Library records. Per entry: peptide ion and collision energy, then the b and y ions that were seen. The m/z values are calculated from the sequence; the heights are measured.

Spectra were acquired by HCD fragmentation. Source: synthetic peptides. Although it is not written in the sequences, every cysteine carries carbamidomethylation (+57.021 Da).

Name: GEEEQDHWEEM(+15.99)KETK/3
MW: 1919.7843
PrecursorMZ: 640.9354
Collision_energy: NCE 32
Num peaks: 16
147.1128 202 y1
187.0713 855 b2
248.1605 317 y2
316.1139 81 b3
377.2031 77 y3
548.7526 163 y8(2+)
617.2820 281 y9(2+)
652.3334 57 y5
674.7955 130 y10(2+)
738.8248 176 y11(2+)
781.3760 111 y6
803.3461 357 y12(2+)
825.3010 69 b7
867.8674 999 y13(2+)
910.4186 103 y7
1096.4979 89 y8

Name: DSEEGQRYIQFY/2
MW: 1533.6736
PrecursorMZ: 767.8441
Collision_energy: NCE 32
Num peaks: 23
182.0812 759 y1
203.0663 187 b2
329.1496 891 y2
332.1089 102 b3
401.6699 112 b7(2+)
457.2082 75 y3
461.1514 77 b4
483.2016 86 b8(2+)
518.1729 17 b5
539.7437 43 b9(2+)
603.7729 32 b10(2+)
646.2314 21 b6
677.3071 67 b11(2+)
802.3326 468 b7
889.4567 154 y6
965.3959 596 b8
1017.5153 66 y7
1074.5367 416 y8
1078.4800 879 b9
1203.5793 186 y9
1206.5386 999 b10
1332.6219 33 y10
1353.6069 66 b11

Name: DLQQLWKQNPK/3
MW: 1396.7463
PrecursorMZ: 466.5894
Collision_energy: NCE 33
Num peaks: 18
147.1128 756 y1
229.1183 539 b2
244.1656 999 y2
307.6847 118 y5(2+)
357.1768 69 b3
358.2085 333 y3
400.7243 430 y6(2+)
457.2664 368 y7(2+)
485.2354 27 b4
486.2671 491 y4
521.2957 332 y8(2+)
585.3250 745 y9(2+)
614.3621 734 y5
626.3276 33 b10(2+)
641.8669 75 y10(2+)
800.4413 614 y6
913.5254 332 y7
1041.5840 24 y8

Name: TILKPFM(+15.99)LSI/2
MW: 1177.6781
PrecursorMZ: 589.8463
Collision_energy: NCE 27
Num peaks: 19
132.1019 176 y1
215.1390 999 b2
219.1339 652 y2
328.2231 145 b3
332.2180 60 y3
424.2409 350 b7(2+)
456.3181 26 b4
479.2534 38 y4
480.7830 61 b8(2+)
482.7804 22 y8(2+)
524.2990 241 b9(2+)
539.3224 14 y9(2+)
700.4392 66 b6
723.3746 329 y6
847.4746 417 b7
851.4695 242 y7
960.5587 385 b8
964.5536 965 y8
1047.5907 126 b9

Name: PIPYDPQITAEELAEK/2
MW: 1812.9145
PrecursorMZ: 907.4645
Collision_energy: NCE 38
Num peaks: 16
147.1128 362 y1
211.1441 576 b2
276.1554 302 y2
347.1925 510 y3
460.2766 444 y4
589.3192 376 y5
614.8246 180 y11(2+)
718.3618 308 y6
789.3989 396 y7
890.4465 979 y8
1003.5306 485 y9
1131.5892 176 y10
1228.6420 999 y11
1343.6689 192 y12
1506.7322 67 y13
1603.7850 96 y14

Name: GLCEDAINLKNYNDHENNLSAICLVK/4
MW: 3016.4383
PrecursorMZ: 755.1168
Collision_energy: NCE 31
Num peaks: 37
147.1128 367 y1
171.1128 719 b2
246.1812 284 y2
331.1435 434 b3
352.2122 17 y6(2+)
359.2653 147 y3
460.1860 21 b4
519.2960 329 y4
575.2130 17 b5
632.3800 179 y5
646.2501 41 b6
678.0021 54 y17(3+)
699.3639 182 y12(2+)
703.4171 252 y6
715.6968 37 y18(3+)
753.7111 117 y19(3+)
756.8774 64 y13(2+)
790.4492 702 y7
813.8989 84 y14(2+)
815.0848 274 y21(3+)
853.4271 507 y22(3+)
895.4305 115 y15(2+)
896.4413 630 y23(3+)
903.5332 150 y8
949.7849 999 y24(3+)
952.4520 332 y16(2+)
1016.4995 232 y17(2+)
1057.9635 42 b18(2+)
1073.0415 126 y18(2+)
1114.5562 36 b10
1130.0630 300 y19(2+)
1131.6190 230 y10
1186.6050 79 y20(2+)
1222.1235 51 y21(2+)
1260.6616 115 y11
1279.6370 71 y22(2+)
1397.7206 33 y12

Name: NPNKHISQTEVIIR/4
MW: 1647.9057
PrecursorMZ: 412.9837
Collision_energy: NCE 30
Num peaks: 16
175.1190 645 y1
201.1472 52 y3(2+)
212.1030 64 b2
250.6814 21 y4(2+)
288.2030 526 y2
396.2116 81 b7(2+)
401.2871 999 y3
454.2408 29 b4
460.2408 75 b8(2+)
500.3555 624 y4
510.7647 89 b9(2+)
575.2860 72 b10(2+)
598.3433 41 y10(2+)
629.3981 58 y5
704.3839 26 b6
791.4158 25 b7

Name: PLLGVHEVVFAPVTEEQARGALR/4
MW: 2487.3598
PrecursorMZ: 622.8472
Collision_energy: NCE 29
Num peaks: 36
175.1190 31 y1
211.1441 128 b2
215.1381 12 y6(3+)
309.1921 51 b6(2+)
324.2282 20 b3
373.7134 221 b7(2+)
381.2496 17 b4
386.2328 8 y7(2+)
423.2476 276 b8(2+)
442.9090 384 y12(3+)
450.7541 22 y8(2+)
466.5880 53 y13(3+)
472.7818 219 b9(2+)
480.3181 17 b5
515.2755 28 y9(2+)
546.3160 103 b10(2+)
565.7993 182 y10(2+)
581.8346 40 b11(2+)
615.3335 105 y11(2+)
630.3610 7 b12(2+)
663.8599 999 y12(2+)
670.3569 56 y18(3+)
699.3784 243 y13(2+)
703.3798 10 y19(3+)
722.3869 37 y20(3+)
746.4196 37 b7
760.0816 212 y21(3+)
772.9126 370 y14(2+)
797.7763 74 y22(3+)
822.4468 154 y15(2+)
845.4880 62 b8
871.9810 62 y16(2+)
936.5023 37 y17(2+)
944.5564 87 b9
1091.6248 35 b10
1162.6619 52 b11

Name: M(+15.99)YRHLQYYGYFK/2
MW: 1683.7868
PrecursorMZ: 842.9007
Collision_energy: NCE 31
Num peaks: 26
147.1128 415 y1
294.1812 938 y2
423.2080 351 b6(2+)
457.2445 201 y3
467.2071 87 b3
504.7396 420 b7(2+)
514.2660 453 y4
586.2713 175 b8(2+)
604.2661 91 b4
614.7820 999 b9(2+)
677.3293 290 y5
687.8513 43 y10(2+)
696.3137 270 b10(2+)
717.3501 199 b5
769.3830 69 y11(2+)
769.8479 136 b11(2+)
840.3926 228 y6
845.4087 296 b6
968.4512 106 y7
1008.4720 210 b7
1081.5353 71 y8
1171.5353 189 b8
1218.5942 136 y9
1228.5568 232 b9
1391.6201 251 b10
1538.6885 73 b11

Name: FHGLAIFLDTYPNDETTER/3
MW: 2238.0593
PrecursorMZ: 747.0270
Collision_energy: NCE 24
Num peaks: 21
175.1190 44 y1
393.7185 34 b7(2+)
450.2605 39 b8(2+)
481.2147 726 y8(2+)
506.2569 36 y4
507.7740 70 b9(2+)
526.2772 37 b5
558.2979 214 b10(2+)
562.7463 98 y9(2+)
635.2995 35 y5
639.3613 143 b6
750.3264 36 y6
786.4297 160 b7
864.3694 73 y7
899.5138 55 b8
961.4221 999 y8
1014.5407 108 b9
1115.5884 173 b10
1124.4855 84 y9
1225.5331 49 y10
1278.6517 88 b11

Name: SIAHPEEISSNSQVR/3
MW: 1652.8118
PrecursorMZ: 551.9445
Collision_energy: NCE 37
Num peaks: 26
175.1190 291 y1
201.1234 139 b2
245.1426 8 y4(2+)
272.1605 17 b3
274.1874 173 y2
318.1610 17 b6(2+)
382.6823 44 b7(2+)
402.2459 143 y3
409.2194 650 b4
482.7404 21 b9(2+)
489.2780 526 y4
506.2722 30 b5
510.2594 8 y9(2+)
603.3209 564 y5
623.3071 13 y11(2+)
635.3148 169 b6
690.3529 674 y6
764.3574 999 b7
777.3849 799 y7
877.4414 179 b8
890.4690 66 y8
964.4734 35 b9
1019.5116 36 y9
1051.5055 8 b10
1148.5542 25 y10
1245.6069 136 y11

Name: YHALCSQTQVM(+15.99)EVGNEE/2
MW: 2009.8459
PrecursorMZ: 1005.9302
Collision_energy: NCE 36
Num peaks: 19
148.0604 82 y1
301.1295 899 b2
372.1666 999 b3
391.1460 48 y3
448.1674 50 y4
481.2134 45 b8(2+)
485.2507 291 b4
545.2427 77 b9(2+)
547.2358 71 y5
594.7770 44 b10(2+)
645.2814 308 b5
676.2784 73 y6
732.3134 142 b6
860.3719 264 b7
961.4196 204 b8
1089.4781 433 b9
1188.5466 260 b10
1335.5820 30 b11
1464.6246 53 b12